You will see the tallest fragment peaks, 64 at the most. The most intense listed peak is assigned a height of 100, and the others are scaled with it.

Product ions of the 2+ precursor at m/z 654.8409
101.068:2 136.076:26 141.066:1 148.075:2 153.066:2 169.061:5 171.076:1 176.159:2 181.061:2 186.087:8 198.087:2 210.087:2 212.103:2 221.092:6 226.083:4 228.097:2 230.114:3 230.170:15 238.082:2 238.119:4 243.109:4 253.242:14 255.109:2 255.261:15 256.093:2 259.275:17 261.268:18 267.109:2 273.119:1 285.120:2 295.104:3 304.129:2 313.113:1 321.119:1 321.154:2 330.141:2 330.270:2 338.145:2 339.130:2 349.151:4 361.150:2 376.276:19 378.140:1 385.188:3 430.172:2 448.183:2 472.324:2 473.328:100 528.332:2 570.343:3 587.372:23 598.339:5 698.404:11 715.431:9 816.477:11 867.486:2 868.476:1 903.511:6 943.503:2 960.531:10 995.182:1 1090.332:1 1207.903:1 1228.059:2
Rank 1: YGQGSTQNPK[TMT6plex] (prob. 0.99)
Mods: a TMT 6/10/11-plex tag on K10
Error: -0.0 ppm
Cleavages seen: 8 of 9
Organism: Mytilus galloprovincialis
Neutral mass: 1307.667 Da
Residues whose order the peaks leave open: Y1-G2
Ions assigned:
immonium Y: 136.076
internal-GQ: 186.087
internal-NP: 212.103
b2: 221.092
internal-TQ: 230.114
tag ion: 230.170
internal-QN: 243.109
internal-QGS-H2O: 255.109
internal-QGS: 273.119
a3: 321.154
internal-GQGS: 330.141
b3: 349.151
y1: 376.276
y2: 473.328
y3-NH3: 570.343
y3: 587.372
y4-NH3: 698.404
y4: 715.431
y5: 816.477
y6: 903.511
y7-NH3: 943.503
y7: 960.531

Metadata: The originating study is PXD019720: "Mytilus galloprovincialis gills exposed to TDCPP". The sample was prepared from Mytilus galloprovincialis. Recorded for this sample: run type: fraction series; material: gills; mixed conditions: control, solvent control (acetone) and TDCPP 10 µg/L at 7 and 28 days; extract: high pH reversed-phase peptide fraction; fraction: fraction 2. Proteolytic enzyme: trypsin. MS instrument: LTQ Orbitrap Elite.